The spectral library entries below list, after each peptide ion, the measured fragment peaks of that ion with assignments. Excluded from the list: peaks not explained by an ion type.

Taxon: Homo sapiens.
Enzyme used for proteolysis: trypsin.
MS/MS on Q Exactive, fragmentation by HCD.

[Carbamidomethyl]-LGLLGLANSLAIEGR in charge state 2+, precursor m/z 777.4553
143.118=55 a1
175.118=7 y1
183.113=4 internal SL-H2O
199.180=7 internal LL-CO
200.139=10 a2
201.125=3 internal SL
227.175=4 internal LL
228.134=100 b2
232.140=16 y2
284.196=3 internal GLL
313.224=6 a3
341.218=38 b3
361.183=7 y3
454.303=5 b4
474.267=6 y4
511.322=5 b5
545.304=6 y5
658.390=4 y6
745.414=5 y7
859.461=15 y8
930.497=30 y9
1043.580=10 y10
1100.604=53 y11
1213.690=26 y12
1326.776=6 y13
1383.790=9 y14
P(correct): 85%